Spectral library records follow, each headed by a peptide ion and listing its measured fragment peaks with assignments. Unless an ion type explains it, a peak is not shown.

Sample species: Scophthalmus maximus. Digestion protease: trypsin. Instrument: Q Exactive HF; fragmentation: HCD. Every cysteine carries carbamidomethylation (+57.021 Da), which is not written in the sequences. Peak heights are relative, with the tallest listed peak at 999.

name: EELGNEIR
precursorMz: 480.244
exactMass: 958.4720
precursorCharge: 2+
peaks:
  143.118: 43  # int(LG-CO)
  171.113: 74  # int(LG)
  175.119: 179  # y1
  215.139: 73  # int(EL-CO)
  231.098: 241  # a2
  241.082: 177  # b2-H2O
  243.134: 36  # int(EL)
  259.092: 212  # b2
  285.156: 30  # int(LGN)
  288.203: 168  # y2
  342.689: 42  # y6-NH3 2+
  351.201: 100  # y6 2+
  354.168: 76  # b3-H2O
  399.235: 36  # y3-H2O
  417.246: 120  # y3
  514.261: 34  # y4-NH3
  531.289: 205  # y4
  571.284: 126  # y5-NH3
  588.310: 999  # y5
  654.276: 32  # b6-H2O
  701.394: 574  # y6
How sure: near certain

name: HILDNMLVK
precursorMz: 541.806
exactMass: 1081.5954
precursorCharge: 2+
peaks:
  110.071: 797  # immonium H
  129.102: 575  # y1-H2O
  130.086: 523  # y1-NH3
  147.113: 999  # y1
  223.155: 960  # a2
  228.171: 97  # y2-H2O
  246.182: 189  # y2
  251.150: 575  # b2
  346.226: 65  # b3-H2O
  474.200: 168  # int(LDNM)
  479.262: 111  # b4
  593.304: 206  # b5
  604.346: 103  # y5
  719.372: 92  # y6
  832.458: 932  # y7
  837.426: 225  # b7
  936.496: 81  # b8
  945.555: 345  # y8
How sure: near certain

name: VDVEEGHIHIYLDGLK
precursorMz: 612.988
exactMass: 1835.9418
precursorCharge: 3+
peaks:
  110.071: 463  # immonium H
  129.102: 492  # y1-H2O
  130.087: 174  # y1-NH3
  136.075: 438  # immonium Y
  147.113: 470  # y1
  187.107: 556  # a2
  201.124: 236  # int(VE-CO)
  215.102: 656  # b2
  223.156: 132  # int(HI-CO)
  229.119: 210  # int(VE)
  251.150: 212  # int(HI)
  314.172: 143  # b3
  317.219: 269  # y3
  604.839: 131  # y10 2+
  633.352: 273  # y11 2+
  688.871: 102  # y12-H2O 2+
  689.371: 177  # y12-NH3 2+
  697.877: 402  # y12 2+
  708.393: 240  # y6
  753.388: 265  # y13-H2O 2+
  762.397: 658  # y13 2+
  803.417: 125  # y14-NH3 2+
  811.932: 844  # y14 2+
  821.480: 201  # y7
  860.435: 177  # y15-H2O 2+
  869.444: 999  # y15 2+
  958.531: 426  # y8
  1071.617: 172  # y9
How sure: near certain